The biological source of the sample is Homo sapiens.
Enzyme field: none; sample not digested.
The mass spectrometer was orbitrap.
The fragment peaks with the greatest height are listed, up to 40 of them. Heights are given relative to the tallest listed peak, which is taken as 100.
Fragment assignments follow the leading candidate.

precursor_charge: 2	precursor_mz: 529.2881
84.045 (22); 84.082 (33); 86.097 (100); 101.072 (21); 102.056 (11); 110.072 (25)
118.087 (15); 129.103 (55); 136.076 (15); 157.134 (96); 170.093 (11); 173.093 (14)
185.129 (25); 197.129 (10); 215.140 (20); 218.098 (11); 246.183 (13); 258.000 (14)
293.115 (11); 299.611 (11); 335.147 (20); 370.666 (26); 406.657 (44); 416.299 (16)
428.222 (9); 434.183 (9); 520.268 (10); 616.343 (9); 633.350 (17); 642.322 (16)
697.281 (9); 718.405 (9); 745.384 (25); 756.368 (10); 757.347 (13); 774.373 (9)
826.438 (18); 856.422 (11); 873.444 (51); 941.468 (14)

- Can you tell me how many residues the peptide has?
  9 residues.

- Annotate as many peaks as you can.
  y1 118.09, y5 616.34, y6 745.38, y7 873.44, b2 185.13, b7 826.44, y7-NH3 856.42, y7-H2O++ 428.22, a2 157.13, E-H2O immonium 84.05, L/I immonium 86.10, Q immonium 101.07, E immonium 102.06

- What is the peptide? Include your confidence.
  ALQERLDNV (0.99)

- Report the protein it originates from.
  Nucleosome assembly protein 1-like 4 (NAP1L4, Q99733), residues 40 to 48.